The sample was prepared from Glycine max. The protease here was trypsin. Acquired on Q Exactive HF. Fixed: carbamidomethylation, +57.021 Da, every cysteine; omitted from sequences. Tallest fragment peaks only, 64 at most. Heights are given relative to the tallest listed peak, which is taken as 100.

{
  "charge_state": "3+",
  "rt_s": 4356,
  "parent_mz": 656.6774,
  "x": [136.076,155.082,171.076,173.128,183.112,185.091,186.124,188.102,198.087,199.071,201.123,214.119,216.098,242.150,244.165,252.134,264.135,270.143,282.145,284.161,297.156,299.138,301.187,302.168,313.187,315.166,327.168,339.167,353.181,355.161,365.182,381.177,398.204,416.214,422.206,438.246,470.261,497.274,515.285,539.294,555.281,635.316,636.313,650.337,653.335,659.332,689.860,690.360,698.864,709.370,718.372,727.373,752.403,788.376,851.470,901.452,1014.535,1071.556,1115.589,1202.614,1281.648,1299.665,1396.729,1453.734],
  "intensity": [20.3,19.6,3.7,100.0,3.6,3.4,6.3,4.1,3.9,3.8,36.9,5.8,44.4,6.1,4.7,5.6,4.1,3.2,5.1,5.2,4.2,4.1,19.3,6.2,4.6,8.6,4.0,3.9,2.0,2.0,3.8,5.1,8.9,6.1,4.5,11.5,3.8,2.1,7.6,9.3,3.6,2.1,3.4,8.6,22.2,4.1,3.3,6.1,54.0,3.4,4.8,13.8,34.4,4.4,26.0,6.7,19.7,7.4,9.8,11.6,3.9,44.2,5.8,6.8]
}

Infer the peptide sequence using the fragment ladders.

The precursor is at m/z 656.6774, its charge is 3+, and its neutral mass is 1967.010 Da.

y series (read from the C-terminus; start 19.018, water plus a proton):
y2 244.165: +225.147 = a gap that may be K + P (this step gives no order)
y3 301.187: +57.022 = G
y4 438.246: +137.059 = H
y5 539.294: +101.048 = T
y6 653.335: +114.041 = N
y7 752.403: +99.068 = V
y8 851.470: +99.067 = V
y9 1014.535: +163.065 = Y
y10 1115.589: +101.054 = T
y11 1202.614: +87.025 = S
y12 1299.665: +97.051 = P
y13 1396.729: +97.064 = P
y14 1453.734: +57.005 = G
From the last y ion to the intact peptide (MH+): 514.28 = a gap of unknown composition

b series, read from the N-terminus, starting from a proton (1.007):
b2 201.123: +200.116 = a gap that may be L/I + S, or T + V (this step gives no order)
b3 302.168: +101.045 = T
b4 416.214: +114.046 = N
b5 515.285: +99.071 = V

Reading, N- to C-terminus: <200.116>TNVGPPSTYVVNTHG<225.147> (unresolved stretches are given as masses).

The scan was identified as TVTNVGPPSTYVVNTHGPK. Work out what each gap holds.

TV weighs 200.116, for the gap of 200.116.
PK weighs 225.148, for the gap of 225.147.
Peptide mass: 1967.011 Da (calculated).

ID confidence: near certain, 99%
Matched peaks: 136.076 Imm-Y, 155.082 int. GP, 173.128 a2, 183.112 b2-H2O, 185.091 int. PS, 186.124 int. NV-CO, 188.102 int. TN-CO, 198.087 int. TN-H2O, 201.123 b2, 214.119 int. NV, 216.098 int. TN, 244.165 y2, 252.134 int. GPP, 264.135 int. PPS-H2O, 282.145 int. PPS, 284.161 b3-H2O, 297.156 int. VTN-H2O, 301.187 y3, 302.168 b3, 313.187 int. VVN, 315.166 int. VTN, 327.168 y6²⁺, 339.167 int. GPPS, 398.204 b4-H2O, 416.214 b4, 438.246 y4, 497.274 b5-H2O, 515.285 b5, 539.294 y5, 555.281 b6-NH3, 636.313 y6-NH3, 650.337 y12²⁺, 653.335 y6, 689.860 y13-H2O²⁺, 698.864 y13²⁺, 718.372 y14-H2O²⁺, 727.373 y14²⁺, 752.403 y7, 851.470 y8, 1014.535 y9, 1115.589 y10, 1202.614 y11, 1281.648 y12-H2O, 1299.665 y12, 1396.729 y13, 1453.734 y14